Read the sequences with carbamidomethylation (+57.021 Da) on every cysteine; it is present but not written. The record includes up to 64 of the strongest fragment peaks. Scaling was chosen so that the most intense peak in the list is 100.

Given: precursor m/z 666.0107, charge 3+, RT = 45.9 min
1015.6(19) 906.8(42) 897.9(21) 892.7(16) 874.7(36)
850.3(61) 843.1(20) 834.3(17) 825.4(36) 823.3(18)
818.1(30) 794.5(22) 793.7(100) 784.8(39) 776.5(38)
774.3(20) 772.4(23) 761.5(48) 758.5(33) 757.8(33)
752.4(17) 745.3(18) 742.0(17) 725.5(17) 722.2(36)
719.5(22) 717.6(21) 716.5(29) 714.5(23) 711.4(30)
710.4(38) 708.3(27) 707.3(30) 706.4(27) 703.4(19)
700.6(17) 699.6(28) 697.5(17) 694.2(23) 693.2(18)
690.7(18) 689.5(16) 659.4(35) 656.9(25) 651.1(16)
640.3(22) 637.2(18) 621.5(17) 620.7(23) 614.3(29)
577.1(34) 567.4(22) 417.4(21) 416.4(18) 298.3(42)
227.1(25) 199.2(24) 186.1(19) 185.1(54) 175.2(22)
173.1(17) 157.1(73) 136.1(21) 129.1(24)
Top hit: AILLATSSSHQIYTM(+15.99)STR - confident, 99%
Mods: oxidation on M15
Chemical formula: C85H142N24O29S
Error: +0.4 ppm
Cleavages seen: 10 of 17
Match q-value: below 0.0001
Organism: Toxoplasma gondii
Measured neutral mass: 1995.010 Da
Residues whose order the peaks leave open: A1-I2, Q11-I12, Y13-T17
Peak identities:
1015.6(19) [y8] 906.8(42) [y16^2+] 897.9(21) [?] 892.7(16) [?] 874.7(36) [?]
850.3(61) [y15^2+] 843.1(20) [?] 834.3(17) [?] 825.4(36) [?] 823.3(18) [?]
818.1(30) [?] 794.5(22) [?] 793.7(100) [y14^2+] 784.8(39) [?] 776.5(38) [?]
774.3(20) [y6] 772.4(23) [?] 761.5(48) [?] 758.5(33) [?] 757.8(33) [y13^2+]
752.4(17) [?] 745.3(18) [?] 742.0(17) [?] 725.5(17) [?] 722.2(36) [?]
719.5(22) [?] 717.6(21) [?] 716.5(29) [?] 714.5(23) [?] 711.4(30) [?]
710.4(38) [?] 708.3(27) [?] 707.3(30) [y12^2+] 706.4(27) [?] 703.4(19) [?]
700.6(17) [?] 699.6(28) [?] 697.5(17) [?] 694.2(23) [?] 693.2(18) [?]
690.7(18) [?] 689.5(16) [?] 659.4(35) [?] 656.9(25) [?] 651.1(16) [?]
640.3(22) [?] 637.2(18) [?] 621.5(17) [?] 620.7(23) [y10^2+] 614.3(29) [?]
577.1(34) [y9^2+] 567.4(22) [?] 417.4(21) [?] 416.4(18) [?] 298.3(42) [b3]
227.1(25) [?] 199.2(24) [?] 186.1(19) [?] 185.1(54) [b2] 175.2(22) [y1]
173.1(17) [?] 157.1(73) [a2 or y1-H2O] 136.1(21) [Imm-Y] 129.1(24) [?]

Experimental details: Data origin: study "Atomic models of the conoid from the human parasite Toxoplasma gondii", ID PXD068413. Organism of origin: Toxoplasma gondii. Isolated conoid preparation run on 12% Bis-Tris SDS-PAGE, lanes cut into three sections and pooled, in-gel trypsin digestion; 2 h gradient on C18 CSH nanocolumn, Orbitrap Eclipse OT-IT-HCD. Protease used: trypsin. Which instrument? Orbitrap Eclipse. Fragment tolerance: 0.5 m/z.